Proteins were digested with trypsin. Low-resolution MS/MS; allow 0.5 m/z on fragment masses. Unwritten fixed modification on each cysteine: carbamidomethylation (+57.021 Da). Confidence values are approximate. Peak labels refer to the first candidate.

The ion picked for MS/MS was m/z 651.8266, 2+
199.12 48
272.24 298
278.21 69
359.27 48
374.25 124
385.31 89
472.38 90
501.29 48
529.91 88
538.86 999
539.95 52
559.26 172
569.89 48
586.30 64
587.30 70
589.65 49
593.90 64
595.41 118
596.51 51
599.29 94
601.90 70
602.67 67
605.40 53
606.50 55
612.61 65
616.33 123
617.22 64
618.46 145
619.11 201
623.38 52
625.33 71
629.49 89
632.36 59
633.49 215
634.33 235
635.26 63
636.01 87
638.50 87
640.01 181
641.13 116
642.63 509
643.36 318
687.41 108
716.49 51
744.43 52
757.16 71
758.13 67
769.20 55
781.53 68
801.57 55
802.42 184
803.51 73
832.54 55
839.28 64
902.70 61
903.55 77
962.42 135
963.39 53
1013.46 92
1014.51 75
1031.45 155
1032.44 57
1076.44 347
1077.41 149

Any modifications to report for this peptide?
Modifications to report: none.

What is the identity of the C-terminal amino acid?
Arginine, written R.

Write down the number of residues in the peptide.
11 residues.

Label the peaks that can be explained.
272.24 = y2, 385.31 = y3, 472.38 = y4, 559.26 = y5, 687.41 = y6, 802.42 = y7, 962.42 = y8, 1076.44 = y9, 538.86 = y9(2+), 595.41 = y10(2+), 501.29 = b4, 616.33 = b5, 744.43 = b6, 1031.45 = b9, 529.91 = y9-18(2+), 599.29 = b5-17, 1013.46 = b9-18, 199.12 = a2, 642.63 = parent-18(2+), 617.22 = b5 13C, 803.51 = y7 13C, 963.39 = y8 13C, 1032.44 = b9 13C, 1077.41 = y9 13C

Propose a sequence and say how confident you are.
LINCDQSSLPR
Probability correct: 99%